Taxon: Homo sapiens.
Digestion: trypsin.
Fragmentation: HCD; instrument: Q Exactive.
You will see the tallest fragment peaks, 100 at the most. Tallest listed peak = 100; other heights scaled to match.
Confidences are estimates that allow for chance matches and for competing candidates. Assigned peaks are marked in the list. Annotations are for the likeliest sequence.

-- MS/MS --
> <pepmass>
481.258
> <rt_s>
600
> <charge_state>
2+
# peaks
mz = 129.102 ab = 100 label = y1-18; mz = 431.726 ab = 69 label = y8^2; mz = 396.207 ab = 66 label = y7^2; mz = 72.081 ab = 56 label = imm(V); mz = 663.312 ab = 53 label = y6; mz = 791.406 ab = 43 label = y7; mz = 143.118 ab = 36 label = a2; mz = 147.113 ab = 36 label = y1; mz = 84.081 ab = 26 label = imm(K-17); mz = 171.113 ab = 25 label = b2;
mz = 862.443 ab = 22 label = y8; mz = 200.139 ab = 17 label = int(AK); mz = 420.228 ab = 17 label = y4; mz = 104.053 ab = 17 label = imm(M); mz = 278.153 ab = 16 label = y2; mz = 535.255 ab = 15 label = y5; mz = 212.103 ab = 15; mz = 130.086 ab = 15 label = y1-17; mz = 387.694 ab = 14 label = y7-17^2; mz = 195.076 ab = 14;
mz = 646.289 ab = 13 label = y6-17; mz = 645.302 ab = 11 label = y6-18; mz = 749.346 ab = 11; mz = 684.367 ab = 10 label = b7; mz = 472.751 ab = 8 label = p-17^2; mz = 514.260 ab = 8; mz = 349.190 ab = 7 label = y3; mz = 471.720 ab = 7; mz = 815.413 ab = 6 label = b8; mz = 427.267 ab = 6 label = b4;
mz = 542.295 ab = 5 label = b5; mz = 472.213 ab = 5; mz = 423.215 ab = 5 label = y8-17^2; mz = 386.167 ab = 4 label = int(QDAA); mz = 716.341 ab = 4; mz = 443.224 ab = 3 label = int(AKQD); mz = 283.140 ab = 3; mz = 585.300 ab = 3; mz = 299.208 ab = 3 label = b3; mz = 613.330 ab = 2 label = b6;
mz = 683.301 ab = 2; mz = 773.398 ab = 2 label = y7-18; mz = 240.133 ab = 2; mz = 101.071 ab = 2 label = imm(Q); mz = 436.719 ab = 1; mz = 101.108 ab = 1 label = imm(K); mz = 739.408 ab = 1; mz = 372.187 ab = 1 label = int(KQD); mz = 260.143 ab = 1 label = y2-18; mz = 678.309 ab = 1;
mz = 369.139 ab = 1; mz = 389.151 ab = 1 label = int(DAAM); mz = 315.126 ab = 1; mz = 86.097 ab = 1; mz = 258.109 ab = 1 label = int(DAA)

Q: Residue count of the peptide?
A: It has 9 residues.

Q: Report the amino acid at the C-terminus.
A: Lysine [K].

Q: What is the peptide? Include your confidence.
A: VAKQDAAMK
Confidence in the match: highly likely, 90%

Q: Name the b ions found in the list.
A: b2, b3, b4, b5, b6, b7 and b8.

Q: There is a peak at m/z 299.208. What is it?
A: m/z 299.208 = b3; the first 3 residues (VAK), charge 1+.

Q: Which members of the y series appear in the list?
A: y1, y2, y3, y4, y5, y6, y7 and y8.